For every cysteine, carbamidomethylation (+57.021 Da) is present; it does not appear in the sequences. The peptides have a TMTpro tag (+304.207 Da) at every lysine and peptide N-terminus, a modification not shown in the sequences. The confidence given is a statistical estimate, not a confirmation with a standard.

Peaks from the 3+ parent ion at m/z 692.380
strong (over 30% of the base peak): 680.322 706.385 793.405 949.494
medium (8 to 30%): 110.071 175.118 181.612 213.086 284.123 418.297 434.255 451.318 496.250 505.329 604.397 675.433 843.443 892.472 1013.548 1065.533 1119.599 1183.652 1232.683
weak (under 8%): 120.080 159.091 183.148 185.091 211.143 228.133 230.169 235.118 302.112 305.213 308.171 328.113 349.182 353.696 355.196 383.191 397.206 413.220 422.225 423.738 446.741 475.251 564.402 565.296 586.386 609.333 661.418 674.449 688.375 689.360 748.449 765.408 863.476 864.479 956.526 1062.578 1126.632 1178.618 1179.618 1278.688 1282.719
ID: EMDLVGLGLHPLFSSR (very strong, 99%)
PTMs: only the fixed ones; Formula: C87[13C]7H152N22[15N]2O26S; Bond coverage: 14 of 15; Species: Homo sapiens; Order taken from the database: none
Ions assigned: 706.385: y6+, 680.322: b3+, 793.405: b4+, 949.494: b6+, 110.071: imm(H), 1183.652: y11+, 843.443: y7+, 1013.548: y9+, 1119.599: b8+, 892.472: b5+, 434.255: b1+, 175.118: y1+, 496.250: y4+, 1232.683: b9+, 609.333: y5+, 413.220: y7-H2O++, 422.225: y7++, 1282.719: y12+, 1062.578: b7+, 211.143: internal PL, 689.360: y6-NH3+, 565.296: b2+, 864.479: a5+, 305.213: whole tag, 688.375: y6-H2O+, 183.148: internal PL-CO, 956.526: y8+, 353.696: y6++, 120.080: imm(F), 765.408: a4+, 349.182: y3+, 1126.632: y10+, 235.118: internal HP, 308.171: internal GLH, 228.133: internal GLG

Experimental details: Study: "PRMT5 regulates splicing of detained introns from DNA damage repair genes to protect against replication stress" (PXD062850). Sampled organism(s): Homo sapiens. Recorded for this sample: material: Merkel cell carcinoma cells. Digestion was done with trypsin. The instrument was Orbitrap Eclipse, and the fragmentation method was HCD.